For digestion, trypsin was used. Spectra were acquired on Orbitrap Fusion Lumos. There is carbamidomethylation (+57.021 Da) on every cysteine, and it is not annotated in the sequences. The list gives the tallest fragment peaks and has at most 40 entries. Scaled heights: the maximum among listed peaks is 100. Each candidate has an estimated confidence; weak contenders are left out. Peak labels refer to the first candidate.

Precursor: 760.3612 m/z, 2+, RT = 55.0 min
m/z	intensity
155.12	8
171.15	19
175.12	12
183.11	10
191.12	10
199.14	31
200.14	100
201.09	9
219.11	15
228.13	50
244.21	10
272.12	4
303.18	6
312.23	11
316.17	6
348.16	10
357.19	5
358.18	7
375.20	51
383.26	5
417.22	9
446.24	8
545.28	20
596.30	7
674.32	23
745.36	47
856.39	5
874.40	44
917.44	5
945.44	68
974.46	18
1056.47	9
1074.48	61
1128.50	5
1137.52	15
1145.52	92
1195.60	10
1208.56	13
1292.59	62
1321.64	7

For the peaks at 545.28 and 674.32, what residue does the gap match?
The match is glutamate (E): gap 129.04, residue mass 129.04.

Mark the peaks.
y1	175.12
int. FA-CO	191.12
a2	200.14
int. AE	201.09
int. FA	219.11
b2	228.13
int. AEA	272.12
y2	303.18
int. FAE	348.16
b3-H2O	357.19
b3-NH3	358.18
b3	375.20
y3	417.22
b4	446.24
y4	545.28
y5	674.32
y6	745.36
y7-H2O	856.39
y7	874.40
y8	945.44
y9-H2O	1056.47
y9	1074.48
y10-NH3	1128.50
y10	1145.52
y11	1292.59

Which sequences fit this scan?
1) NLFAEAEAEQNQR - confident
Probable second peptide in the scan: VVIAYGSAYGYTQK, charge 2, m/z 760.39; its peaks: b2 199.14, b3 312.23, b4 383.26, y5 596.30, y8 917.44, y9 974.46, y10 1137.52, y11 1208.56, y12 1321.64